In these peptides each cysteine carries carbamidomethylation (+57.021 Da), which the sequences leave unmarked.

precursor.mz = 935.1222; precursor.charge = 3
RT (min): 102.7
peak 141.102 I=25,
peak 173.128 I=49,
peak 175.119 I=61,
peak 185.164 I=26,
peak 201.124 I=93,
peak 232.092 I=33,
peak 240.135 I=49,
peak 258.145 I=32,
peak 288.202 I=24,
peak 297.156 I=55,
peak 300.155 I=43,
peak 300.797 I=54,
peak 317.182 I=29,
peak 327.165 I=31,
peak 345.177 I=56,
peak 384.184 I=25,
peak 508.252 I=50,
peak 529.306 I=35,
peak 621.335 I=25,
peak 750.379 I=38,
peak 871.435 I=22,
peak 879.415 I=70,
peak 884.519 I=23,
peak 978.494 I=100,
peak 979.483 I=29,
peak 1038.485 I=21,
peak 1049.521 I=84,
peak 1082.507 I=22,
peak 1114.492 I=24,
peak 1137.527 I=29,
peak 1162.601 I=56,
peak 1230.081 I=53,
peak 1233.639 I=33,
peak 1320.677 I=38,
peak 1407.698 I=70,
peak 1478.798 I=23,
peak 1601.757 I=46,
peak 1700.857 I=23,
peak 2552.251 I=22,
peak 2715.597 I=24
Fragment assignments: 978.49 -> y8, 201.12 -> b2, 1049.52 -> y9, 1407.70 -> y13, 879.42 -> y7, 175.12 -> y1, 1162.60 -> y10, 345.18 -> b4, 297.16 -> internal PAQ, 1230.08 -> y23++, 508.25 -> y4, 240.14 -> b3-H2O, 173.13 -> a2, 300.16 -> internal AVE, 750.38 -> y6, 1320.68 -> y12, 232.09 -> internal SGS, 1233.64 -> y11, 258.15 -> b3, 327.17 -> b4-H2O, 1137.53 -> y21-NH3++, 317.18 -> a4, 621.34 -> y5, 384.18 -> internal SPAQ, 1700.86 -> y16, 1038.49 -> y19++
Possible identities:
- ISGSPAQSSCQVGHSSALAVEELGFER, strong, 90%
Chemical formula: C117H187N35O43S; Error: +7.3 ppm; Matched intensity: 76%; From protein: Ubiquitin carboxyl-terminal hydrolase MINDY (Mindy3, A6JM32); Position in protein: 121-147; Organism: Rattus norvegicus; Precursor neutral mass: 2802.345 Da

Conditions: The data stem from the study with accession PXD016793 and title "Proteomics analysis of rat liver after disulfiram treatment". The origin of the sample is Rattus norvegicus. Protein cleavage by trypsin. The fragmentation method was HCD, and the measurements were made on Q Exactive.